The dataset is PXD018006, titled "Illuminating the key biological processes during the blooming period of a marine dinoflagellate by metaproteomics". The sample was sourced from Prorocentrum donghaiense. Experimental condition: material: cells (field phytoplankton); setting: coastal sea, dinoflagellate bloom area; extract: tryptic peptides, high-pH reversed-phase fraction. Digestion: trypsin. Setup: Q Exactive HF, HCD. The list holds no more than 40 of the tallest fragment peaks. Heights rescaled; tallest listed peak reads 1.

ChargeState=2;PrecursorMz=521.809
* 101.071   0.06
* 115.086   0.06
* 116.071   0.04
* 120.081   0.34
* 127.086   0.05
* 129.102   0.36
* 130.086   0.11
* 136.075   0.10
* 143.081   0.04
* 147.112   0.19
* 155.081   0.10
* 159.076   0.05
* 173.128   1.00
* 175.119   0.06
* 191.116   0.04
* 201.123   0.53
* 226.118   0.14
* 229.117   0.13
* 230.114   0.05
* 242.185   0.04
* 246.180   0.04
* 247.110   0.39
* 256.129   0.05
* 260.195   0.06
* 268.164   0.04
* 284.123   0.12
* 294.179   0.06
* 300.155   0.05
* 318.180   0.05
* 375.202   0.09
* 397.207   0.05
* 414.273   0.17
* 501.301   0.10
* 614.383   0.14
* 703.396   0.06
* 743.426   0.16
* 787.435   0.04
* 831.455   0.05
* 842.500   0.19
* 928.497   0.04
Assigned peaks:
y1 +K: 147.112
y2 +V: 246.180
y4 +PA: 414.273
y5 +S: 501.301
y6 +L: 614.383
y7 +E: 743.426
y8 +V: 842.500
b2 +SI: 201.123
y1-H2O: 129.102
y1-NH3: 130.086
a2: 173.128
internal VE: 229.117
internal SPA: 256.129
internal PAV: 268.164
Proposed peptide: SIVELSPAVK
Probability: 99%
Lower-ranked matches: none
Chemical formula: C47H83N11O15 | Calculated mass: 1041.6070 Da | Matched intensity: 59% | Cleavages seen: 7 of 9 | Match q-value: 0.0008 | Source protein: Glycerol-3-phosphate dehydrogenase [NAD(+)] (PCOR1329_LOCUS69153, A0ABN9WT98) | Protein positions: 314-323